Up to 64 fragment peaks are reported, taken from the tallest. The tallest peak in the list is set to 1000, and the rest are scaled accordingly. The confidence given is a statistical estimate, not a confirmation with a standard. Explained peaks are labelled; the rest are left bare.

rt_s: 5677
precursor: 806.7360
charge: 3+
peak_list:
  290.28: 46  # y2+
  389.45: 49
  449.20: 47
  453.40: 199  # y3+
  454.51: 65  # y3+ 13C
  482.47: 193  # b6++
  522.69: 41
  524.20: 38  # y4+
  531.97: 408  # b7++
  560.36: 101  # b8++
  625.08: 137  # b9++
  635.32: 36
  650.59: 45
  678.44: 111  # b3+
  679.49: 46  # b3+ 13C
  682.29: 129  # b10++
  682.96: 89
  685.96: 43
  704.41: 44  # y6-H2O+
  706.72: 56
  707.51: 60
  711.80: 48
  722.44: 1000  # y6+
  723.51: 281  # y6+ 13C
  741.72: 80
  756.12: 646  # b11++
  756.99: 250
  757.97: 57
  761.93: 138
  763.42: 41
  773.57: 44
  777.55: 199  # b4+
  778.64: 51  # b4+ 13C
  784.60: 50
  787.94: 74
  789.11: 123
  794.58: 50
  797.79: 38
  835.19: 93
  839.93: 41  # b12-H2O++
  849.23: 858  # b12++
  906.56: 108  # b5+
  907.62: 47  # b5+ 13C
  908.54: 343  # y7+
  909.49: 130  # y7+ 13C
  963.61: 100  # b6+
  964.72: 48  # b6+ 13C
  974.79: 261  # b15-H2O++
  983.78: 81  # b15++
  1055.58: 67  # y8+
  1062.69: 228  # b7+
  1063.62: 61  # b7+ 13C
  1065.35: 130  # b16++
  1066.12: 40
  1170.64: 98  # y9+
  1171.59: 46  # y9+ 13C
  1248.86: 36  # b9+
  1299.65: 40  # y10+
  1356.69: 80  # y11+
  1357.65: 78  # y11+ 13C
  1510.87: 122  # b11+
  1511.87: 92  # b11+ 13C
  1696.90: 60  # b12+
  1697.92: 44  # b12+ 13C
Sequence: (+304.21)-PYLVEGVGEDFWPTAYDR (secure, 99%)
Modified residues: a TMTpro tag on the N-terminus
Monoisotopic mass: 2417.1864 Da
Explained intensity: 81%
Backbone bonds with an ion: 13 of 17
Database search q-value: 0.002

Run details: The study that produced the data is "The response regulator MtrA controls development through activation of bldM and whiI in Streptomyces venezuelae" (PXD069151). Sample origin: Streptomyces venezuelae. Sample details: strain: NRRL B-65442; material: mycelium from agar colonies; time: 5 days; mixed channels: wild type and mtrA deletion, each on MYM agar and R2YE agar; genome: NZ_CP018074.1. Cleaved with trypsin. Instrument and fragmentation method: Orbitrap Eclipse, CID. MS2 resolution: low (0.5 m/z tolerance).